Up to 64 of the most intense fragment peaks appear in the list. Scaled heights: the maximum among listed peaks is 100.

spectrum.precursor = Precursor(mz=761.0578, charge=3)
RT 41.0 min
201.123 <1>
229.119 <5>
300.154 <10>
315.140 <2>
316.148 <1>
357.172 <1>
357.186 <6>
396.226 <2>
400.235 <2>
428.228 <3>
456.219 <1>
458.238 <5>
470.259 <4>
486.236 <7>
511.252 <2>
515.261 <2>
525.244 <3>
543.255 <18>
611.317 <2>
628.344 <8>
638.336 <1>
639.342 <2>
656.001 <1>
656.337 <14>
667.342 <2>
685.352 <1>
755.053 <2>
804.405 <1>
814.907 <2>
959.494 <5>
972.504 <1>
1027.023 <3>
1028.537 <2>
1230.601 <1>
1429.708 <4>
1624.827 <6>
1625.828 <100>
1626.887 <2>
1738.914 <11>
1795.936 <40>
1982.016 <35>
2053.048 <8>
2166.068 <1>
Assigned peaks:
959.494 y(8)
1230.601 y(11) +DGV
1429.708 y(13) +AQ
1625.828 y(15) +PV
1738.914 y(16) +I
1795.936 y(17) +G
1982.016 y(18) +W
2053.048 y(19) +A
1027.023 y(19)++
229.119 b(2) +DL
300.154 b(3) +A
486.236 b(4) +W
543.255 b(5) +G
656.337 b(6) +I
804.405 y(15)-H2O++
525.244 b(5)-H2O
638.336 b(6)-H2O
201.123 a(2)
458.238 a(4)
515.261 a(5)
628.344 a(6)
755.053 precursor-H2O+++
396.226 PVAQ internal
428.228 LAWG internal
511.252 PVAQD internal
First choice: DLAWGIPVAQDGVPRPGFEEK, probability 90%
Calculated monoisotopic mass: 2280.1539 Da
Cleavages seen: 8 of 20
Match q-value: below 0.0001
Taxon: Caulobacter vibrioides
Measured neutral mass: 2280.152 Da

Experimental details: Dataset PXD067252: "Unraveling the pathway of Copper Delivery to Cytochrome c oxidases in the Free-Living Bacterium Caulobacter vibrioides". The sample was taken from Caulobacter vibrioides NA1000. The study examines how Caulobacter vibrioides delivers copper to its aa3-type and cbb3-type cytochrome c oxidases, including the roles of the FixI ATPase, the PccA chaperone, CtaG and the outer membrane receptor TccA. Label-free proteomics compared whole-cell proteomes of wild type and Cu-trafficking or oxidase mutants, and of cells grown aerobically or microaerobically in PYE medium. The sample: strain: NA1000; material: whole cells. Digested with trypsin. Acquisition was done on timsTOF Pro.